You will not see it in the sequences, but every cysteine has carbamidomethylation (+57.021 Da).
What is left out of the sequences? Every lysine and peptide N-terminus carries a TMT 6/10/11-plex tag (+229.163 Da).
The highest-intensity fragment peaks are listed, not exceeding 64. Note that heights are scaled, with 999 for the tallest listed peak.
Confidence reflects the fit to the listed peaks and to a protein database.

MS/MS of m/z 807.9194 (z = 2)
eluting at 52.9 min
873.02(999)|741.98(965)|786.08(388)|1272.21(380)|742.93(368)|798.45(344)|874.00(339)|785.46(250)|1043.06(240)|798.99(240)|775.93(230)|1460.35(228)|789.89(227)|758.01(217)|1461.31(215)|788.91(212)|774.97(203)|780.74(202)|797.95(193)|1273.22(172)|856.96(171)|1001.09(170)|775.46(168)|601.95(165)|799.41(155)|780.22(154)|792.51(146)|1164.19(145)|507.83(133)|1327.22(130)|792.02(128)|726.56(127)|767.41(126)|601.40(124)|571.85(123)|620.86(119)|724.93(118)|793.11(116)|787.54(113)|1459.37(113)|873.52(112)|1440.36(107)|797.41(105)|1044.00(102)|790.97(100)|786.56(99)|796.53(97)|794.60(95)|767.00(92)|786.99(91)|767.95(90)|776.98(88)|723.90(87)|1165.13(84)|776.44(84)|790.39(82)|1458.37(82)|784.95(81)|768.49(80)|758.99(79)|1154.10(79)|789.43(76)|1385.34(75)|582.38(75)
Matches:
* LTQGEDQYYLR | 99%
Theoretical neutral mass: 1613.8252 Da | Mass error: -0.6 ppm | Intensity explained: 41% | Bonds covered: 8 of 10 | Observed mass: 1613.824 Da | Order not shown by the fragments: T2-Q3, G4-E5
What each peak is:
y5 741.98
y6 856.96
y8 1043.06
y10 1272.21
b5 758.01
b6 873.02
b7 1001.09
b8 1164.19
b9 1327.22
b10 1440.36
y9-17 1154.10
prec-18(2+) 798.45
y5 M+1 742.93
b5 M+1 758.99
y8 M+1 1044.00
b8 M+1 1165.13
y10 M+1 1273.22

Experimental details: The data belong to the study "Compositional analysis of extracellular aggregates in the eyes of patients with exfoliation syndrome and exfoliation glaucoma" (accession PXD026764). Sample species: Homo sapiens. Experimental condition: material: lens capsule; fraction: 17% acetonitrile elution step. The sample was digested using trypsin. These are CID spectra acquired on Orbitrap Fusion. Fragments were measured at unit resolution, so match them within 0.5 m/z.